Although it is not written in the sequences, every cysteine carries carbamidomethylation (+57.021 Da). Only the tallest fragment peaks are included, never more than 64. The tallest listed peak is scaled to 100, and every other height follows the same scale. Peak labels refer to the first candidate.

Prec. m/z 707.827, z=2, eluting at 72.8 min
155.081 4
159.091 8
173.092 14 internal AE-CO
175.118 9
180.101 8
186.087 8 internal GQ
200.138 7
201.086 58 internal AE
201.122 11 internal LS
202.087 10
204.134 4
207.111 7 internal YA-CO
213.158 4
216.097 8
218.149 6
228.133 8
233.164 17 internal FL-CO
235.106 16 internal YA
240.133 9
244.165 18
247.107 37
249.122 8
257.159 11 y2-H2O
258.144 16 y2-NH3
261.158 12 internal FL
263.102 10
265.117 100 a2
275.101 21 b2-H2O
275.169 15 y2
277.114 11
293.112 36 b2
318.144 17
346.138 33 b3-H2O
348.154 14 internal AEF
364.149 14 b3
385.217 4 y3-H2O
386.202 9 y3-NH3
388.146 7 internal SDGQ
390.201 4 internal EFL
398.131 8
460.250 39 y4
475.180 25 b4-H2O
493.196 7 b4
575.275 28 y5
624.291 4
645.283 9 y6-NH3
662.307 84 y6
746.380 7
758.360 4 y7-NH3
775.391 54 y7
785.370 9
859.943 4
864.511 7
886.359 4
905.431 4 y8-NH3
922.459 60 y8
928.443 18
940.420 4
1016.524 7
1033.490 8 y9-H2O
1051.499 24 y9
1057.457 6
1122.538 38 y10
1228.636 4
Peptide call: EYAEFLSDGQQK
Confidence: confident, 99%
Mods: none | Intensity explained: 75% | Cleavages seen: 8 of 11 | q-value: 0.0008

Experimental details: Digestion of the proteins employed trypsin. What were the spectra measured on? Q Exactive.